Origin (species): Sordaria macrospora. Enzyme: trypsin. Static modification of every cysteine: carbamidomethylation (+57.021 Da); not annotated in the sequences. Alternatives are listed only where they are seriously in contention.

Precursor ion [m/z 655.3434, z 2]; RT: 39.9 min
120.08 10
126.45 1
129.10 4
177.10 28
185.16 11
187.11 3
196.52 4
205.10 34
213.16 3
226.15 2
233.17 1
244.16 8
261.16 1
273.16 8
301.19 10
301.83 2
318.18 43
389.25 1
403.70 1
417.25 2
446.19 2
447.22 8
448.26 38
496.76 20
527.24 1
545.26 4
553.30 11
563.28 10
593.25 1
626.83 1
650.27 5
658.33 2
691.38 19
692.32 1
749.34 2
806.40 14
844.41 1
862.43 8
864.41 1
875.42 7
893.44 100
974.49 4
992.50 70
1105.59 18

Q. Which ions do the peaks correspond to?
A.
244.16: y2
301.19: y3
448.26: y4
563.28: y5
691.38: y6
806.40: y7
403.70: y7²⁺
893.44: y8
447.22: y8²⁺
992.50: y9
496.76: y9²⁺
1105.59: y10
553.30: y10²⁺
626.83: y11²⁺
205.10: b2
318.18: b3
417.25: b4
862.43: b8
129.10: y1-H2O
226.15: y2-H2O
875.42: y8-H2O
974.49: y9-H2O
844.41: b8-H2O
177.10: a2
389.25: a4
185.16: internal IV-CO
187.11: internal VS
213.16: internal IV
233.17: internal FI-CO
261.16: internal FI
446.19: internal SDKD
120.08: Imm-F

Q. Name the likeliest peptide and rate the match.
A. GFIVSDKDFGPK
Confidence in the match: confident

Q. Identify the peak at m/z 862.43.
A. m/z 862.43 is assigned as b8, that is, the first 8 residues (GFIVSDKD), charge 1+.

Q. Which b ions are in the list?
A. b2, b3, b4 and b8.

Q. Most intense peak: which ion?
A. Ion: y8. m/z: 893.44. Corresponds to the last 8 residues (SDKDFGPK), charge 1+.